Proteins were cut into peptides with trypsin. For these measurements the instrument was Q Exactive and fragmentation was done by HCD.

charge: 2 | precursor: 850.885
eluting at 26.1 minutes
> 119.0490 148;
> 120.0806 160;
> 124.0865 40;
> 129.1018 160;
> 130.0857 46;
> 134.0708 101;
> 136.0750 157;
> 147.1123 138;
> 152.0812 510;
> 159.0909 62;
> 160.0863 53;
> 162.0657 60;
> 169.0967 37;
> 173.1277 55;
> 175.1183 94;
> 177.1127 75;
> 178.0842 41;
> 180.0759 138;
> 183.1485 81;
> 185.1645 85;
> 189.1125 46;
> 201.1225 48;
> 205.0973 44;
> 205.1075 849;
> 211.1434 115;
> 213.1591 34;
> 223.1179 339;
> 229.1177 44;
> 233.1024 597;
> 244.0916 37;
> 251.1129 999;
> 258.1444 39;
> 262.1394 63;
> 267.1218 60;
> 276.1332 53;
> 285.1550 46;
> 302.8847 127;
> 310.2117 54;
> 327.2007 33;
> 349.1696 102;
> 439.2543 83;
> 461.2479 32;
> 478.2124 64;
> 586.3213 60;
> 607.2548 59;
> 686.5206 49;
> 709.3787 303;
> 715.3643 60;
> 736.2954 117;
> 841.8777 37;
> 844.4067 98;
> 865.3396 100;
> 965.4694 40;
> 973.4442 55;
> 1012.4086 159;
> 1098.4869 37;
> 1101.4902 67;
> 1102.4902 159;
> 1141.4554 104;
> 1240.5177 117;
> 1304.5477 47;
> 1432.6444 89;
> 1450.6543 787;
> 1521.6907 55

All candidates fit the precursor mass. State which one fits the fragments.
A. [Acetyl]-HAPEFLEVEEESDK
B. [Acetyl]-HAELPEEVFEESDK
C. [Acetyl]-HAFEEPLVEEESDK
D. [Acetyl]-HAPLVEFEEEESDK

Answer: D
b and y ions matched: 11 for A, 9 for B, 11 for C and 16 for D.

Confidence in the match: very likely
Fragment annotation:
120.0806  immonium F
129.1018  y1-H2O
130.0857  y1-NH3
147.1123  y1
152.0812  a1
169.0967  int. AP
180.0759  b1
183.1485  int. PL-CO
185.1645  int. LV-CO
201.1225  int. VE-CO
211.1434  int. PL
213.1591  int. LV
223.1179  a2
229.1177  int. VE
233.1024  b2-H2O
251.1129  b2
262.1394  y2
310.2117  int. PLV
349.1696  y3
439.2543  int. PLVE
461.2479  b4
478.2124  y4
586.3213  int. PLVEF
607.2548  y5
715.3643  int. PLVEFE
736.2954  y6
841.8777  precursor-H2O(2+)
865.3396  y7
965.4694  b8
1012.4086  y8
1141.4554  y9
1240.5177  y10
1432.6444  y12-H2O
1450.6543  y12
1521.6907  y13